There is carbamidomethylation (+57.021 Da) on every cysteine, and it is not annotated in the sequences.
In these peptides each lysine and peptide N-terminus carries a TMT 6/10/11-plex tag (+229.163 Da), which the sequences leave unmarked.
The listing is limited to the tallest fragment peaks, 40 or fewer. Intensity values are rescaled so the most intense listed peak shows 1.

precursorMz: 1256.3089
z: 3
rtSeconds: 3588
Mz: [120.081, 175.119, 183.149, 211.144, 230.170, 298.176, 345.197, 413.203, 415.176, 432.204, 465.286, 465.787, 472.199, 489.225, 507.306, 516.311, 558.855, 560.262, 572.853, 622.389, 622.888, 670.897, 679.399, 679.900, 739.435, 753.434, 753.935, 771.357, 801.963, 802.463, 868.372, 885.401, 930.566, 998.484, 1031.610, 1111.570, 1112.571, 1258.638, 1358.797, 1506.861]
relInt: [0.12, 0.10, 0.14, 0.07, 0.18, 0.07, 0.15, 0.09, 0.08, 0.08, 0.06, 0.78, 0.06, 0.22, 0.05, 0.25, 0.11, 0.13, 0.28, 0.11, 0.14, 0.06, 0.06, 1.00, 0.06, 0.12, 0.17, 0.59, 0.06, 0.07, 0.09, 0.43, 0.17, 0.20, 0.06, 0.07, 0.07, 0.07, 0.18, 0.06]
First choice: DKLDTLVDFPISDLDM[+15.9949]SEFLINPNAGPCR
Chance of being right: 99%
Next best: -
Elemental formula: C160[13C]8H266N38[15N]2O53S2
Calculated mass: 3765.8999 Da
Matched intensity: 95%
Protein match: Ubiquitin carboxyl-terminal hydrolase 15 (Usp15, Q8R5H1)
Residues the ladder does not order: K2-D4, I11-E18, P23-N24, P27-C28
Peak assignments:
175.119,y1
432.204,y3
489.225,y4
560.262,y5
771.357,y7
885.401,y8
998.484,y9
1111.570,y10
1258.638,y11
345.197,b1
930.566,b4
465.787,b4^2
1031.610,b5
516.311,b5^2
572.853,b6^2
622.389,b7^2
1358.797,b8
679.900,b8^2
753.434,b9^2
801.963,b10^2
415.176,y3-NH3
472.199,y4-NH3
868.372,y8-NH3
507.306,b5-H2O^2
670.897,b8-H2O^2
183.149,int. PI-CO
211.144,int. PI
298.176,int. PIS
413.203,int. PISD
120.081,imm. F
230.170,cleaved tag
622.888,b7^2 iso1
753.935,b9^2 iso1
802.463,b10^2 iso1
1112.571,y10 iso1

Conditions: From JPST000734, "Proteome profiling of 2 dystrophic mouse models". The sample originates from Mus musculus. Recorded for this sample: strain: C57BL/6 background; material: tibialis anterior muscle; health: mixed: healthy and Duchenne muscular dystrophy models; time: 80 weeks of age; multiplexed genotypes: wild type, mdx, mdx52 (3 mice each); fraction: IEF fraction 07. Protease used: trypsin. How were the spectra acquired? On Q Exactive, using HCD.